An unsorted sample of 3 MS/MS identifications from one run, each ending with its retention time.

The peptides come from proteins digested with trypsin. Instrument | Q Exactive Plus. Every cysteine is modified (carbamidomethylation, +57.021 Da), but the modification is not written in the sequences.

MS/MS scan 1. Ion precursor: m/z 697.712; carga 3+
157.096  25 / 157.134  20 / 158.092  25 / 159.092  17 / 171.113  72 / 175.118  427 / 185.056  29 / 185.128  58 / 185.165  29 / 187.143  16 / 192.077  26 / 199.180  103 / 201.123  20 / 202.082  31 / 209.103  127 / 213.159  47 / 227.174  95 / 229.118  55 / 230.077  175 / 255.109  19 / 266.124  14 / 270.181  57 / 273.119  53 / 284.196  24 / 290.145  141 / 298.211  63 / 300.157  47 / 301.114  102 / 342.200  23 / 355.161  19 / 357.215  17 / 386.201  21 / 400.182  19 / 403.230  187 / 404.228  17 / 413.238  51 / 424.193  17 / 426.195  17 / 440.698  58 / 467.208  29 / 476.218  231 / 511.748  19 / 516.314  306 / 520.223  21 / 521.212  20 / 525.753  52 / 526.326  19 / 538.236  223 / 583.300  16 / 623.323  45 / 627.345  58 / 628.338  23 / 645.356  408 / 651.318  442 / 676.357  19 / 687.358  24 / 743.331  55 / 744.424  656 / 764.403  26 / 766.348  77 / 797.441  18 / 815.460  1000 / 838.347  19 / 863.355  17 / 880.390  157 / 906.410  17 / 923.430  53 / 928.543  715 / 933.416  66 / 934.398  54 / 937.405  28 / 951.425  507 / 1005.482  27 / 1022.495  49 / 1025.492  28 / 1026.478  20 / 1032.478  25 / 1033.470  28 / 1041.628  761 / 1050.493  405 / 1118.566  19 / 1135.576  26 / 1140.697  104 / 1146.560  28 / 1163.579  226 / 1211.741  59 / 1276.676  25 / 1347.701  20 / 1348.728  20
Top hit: AHGGTNIN(+0.98)NAVLLAVELLDR [good] or AHGGTNINN(+0.98)AVLLAVELLDR [speculative]
Too few site-determining ions to place the modification firmly.
Assigned peaks (best match):
m/z 157.134: internal-LA-28
m/z 158.092: y1-17
m/z 171.113: internal-AV
m/z 175.118: y1
m/z 185.128: internal-LA
m/z 185.165: internal-VL-28
m/z 199.180: internal-LL-28
m/z 201.123: internal-IN(+0.98)-28
m/z 202.082: internal-N(+0.98)N-28
m/z 209.103: b2
m/z 213.159: internal-VL
m/z 227.174: internal-LL
m/z 229.118: internal-IN(+0.98)
m/z 230.077: internal-N(+0.98)N
m/z 266.124: b3
m/z 273.119: y2-17
m/z 284.196: internal-AVL
m/z 290.145: y2
m/z 298.211: internal-LLA
m/z 300.157: internal-AVE
m/z 301.114: internal-N(+0.98)NA
m/z 342.200: internal-VEL
m/z 386.201: y3-17
m/z 400.182: internal-N(+0.98)NAV
m/z 403.230: y3
m/z 413.238: internal-LAVE
m/z 424.193: b5
m/z 440.698: b9^2+
m/z 467.208: b10-18^2+
m/z 476.218: b10^2+
m/z 516.314: y4
m/z 520.223: b6-18
m/z 521.212: b6-17
m/z 525.753: b11^2+
m/z 538.236: b6
m/z 623.323: a7
m/z 627.345: y5-18
m/z 645.356: y5
m/z 651.318: b7
m/z 744.424: y6
m/z 766.348: b8
m/z 815.460: y7
m/z 863.355: b9-17
m/z 880.390: b9
m/z 923.430: a10
m/z 928.543: y8
m/z 933.416: b10-18
m/z 934.398: b10-17
m/z 951.425: b10
m/z 1022.495: a11
m/z 1032.478: b11-18
m/z 1033.470: b11-17
m/z 1041.628: y9
m/z 1050.493: b11
m/z 1135.576: a12
m/z 1140.697: y10
m/z 1146.560: b12-17
m/z 1163.579: b12
m/z 1211.741: y11
m/z 1347.701: b14
tR = 159.4 min

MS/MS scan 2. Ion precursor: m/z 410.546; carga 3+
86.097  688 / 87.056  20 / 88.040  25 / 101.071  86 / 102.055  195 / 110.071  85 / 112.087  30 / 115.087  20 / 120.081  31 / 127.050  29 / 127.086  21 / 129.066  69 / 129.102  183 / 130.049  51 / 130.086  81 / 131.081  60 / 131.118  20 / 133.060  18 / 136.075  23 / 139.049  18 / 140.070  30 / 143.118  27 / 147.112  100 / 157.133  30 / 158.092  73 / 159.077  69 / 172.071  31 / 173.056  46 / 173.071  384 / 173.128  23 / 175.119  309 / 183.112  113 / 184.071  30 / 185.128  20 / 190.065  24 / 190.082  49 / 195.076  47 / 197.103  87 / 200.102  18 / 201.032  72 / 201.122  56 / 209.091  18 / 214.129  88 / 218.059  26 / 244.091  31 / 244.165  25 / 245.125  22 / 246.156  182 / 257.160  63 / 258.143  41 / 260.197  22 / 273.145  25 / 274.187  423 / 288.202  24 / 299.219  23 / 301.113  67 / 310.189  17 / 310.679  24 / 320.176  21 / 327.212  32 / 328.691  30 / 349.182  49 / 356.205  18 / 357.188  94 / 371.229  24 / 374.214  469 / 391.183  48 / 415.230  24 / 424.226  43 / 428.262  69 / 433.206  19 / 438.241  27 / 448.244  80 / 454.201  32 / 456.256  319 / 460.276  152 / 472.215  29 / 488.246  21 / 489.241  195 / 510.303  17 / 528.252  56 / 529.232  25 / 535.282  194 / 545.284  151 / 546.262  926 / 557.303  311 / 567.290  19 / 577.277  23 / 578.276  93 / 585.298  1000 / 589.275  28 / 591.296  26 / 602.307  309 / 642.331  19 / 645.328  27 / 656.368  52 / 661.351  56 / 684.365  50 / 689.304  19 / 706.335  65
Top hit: GRLEEVGN(+0.98)QAR [firm]
Assigned peaks:
m/z 86.097: imm(L/I)
m/z 101.071: imm(Q)
m/z 102.055: imm(E)
m/z 112.087: imm(R-17)
m/z 158.092: y1-17
m/z 173.056: internal-GN(+0.98)
m/z 175.119: y1
m/z 197.103: b2-17
m/z 200.102: internal-QA
m/z 214.129: b2
m/z 244.091: internal-N(+0.98)Q
m/z 245.125: y4^2+
m/z 246.156: y2
m/z 299.219: a3
m/z 301.113: internal-GN(+0.98)Q
m/z 310.189: b3-17
m/z 327.212: b3
m/z 356.205: y3-18
m/z 357.188: y3-17
m/z 374.214: y3
m/z 428.262: a4
m/z 438.241: b4-18
m/z 456.256: b4
m/z 472.215: y4-17
m/z 489.241: y4
m/z 529.232: y5-17
m/z 546.262: y5
m/z 557.303: a5
m/z 567.290: b5-18
m/z 585.298: b5
m/z 645.328: y6
m/z 656.368: a6
m/z 684.365: b6
tR = 32.2 min

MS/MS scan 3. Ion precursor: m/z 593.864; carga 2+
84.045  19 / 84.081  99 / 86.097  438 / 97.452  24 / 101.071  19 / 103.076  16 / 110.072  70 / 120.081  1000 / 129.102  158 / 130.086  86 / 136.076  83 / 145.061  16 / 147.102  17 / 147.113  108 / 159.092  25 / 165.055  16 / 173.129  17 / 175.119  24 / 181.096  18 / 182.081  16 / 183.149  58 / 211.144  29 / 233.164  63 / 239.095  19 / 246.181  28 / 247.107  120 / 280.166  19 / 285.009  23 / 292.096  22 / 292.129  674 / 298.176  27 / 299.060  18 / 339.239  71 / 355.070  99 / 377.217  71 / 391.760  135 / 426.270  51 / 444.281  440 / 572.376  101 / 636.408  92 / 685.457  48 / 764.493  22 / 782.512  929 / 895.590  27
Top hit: SGFIPLKPTVK [firm]
Assigned peaks:
m/z 84.081: imm(K-17)
m/z 86.097: imm(L/I)
m/z 120.081: imm(F)
m/z 129.102: y1-18
m/z 130.086: y1-17
m/z 145.061: b2
m/z 147.113: y1
m/z 183.149: internal-IP-28
m/z 211.144: internal-IP
m/z 246.181: y2
m/z 280.166: internal-PTV-18
m/z 292.129: b3
m/z 298.176: internal-PTV
m/z 339.239: internal-PLK
m/z 391.760: y7^2+
m/z 426.270: y4-18
m/z 444.281: y4
m/z 572.376: y5
m/z 636.408: internal-PLKPTV
m/z 685.457: y6
m/z 782.512: y7
m/z 895.590: y8
tR = 112.1 min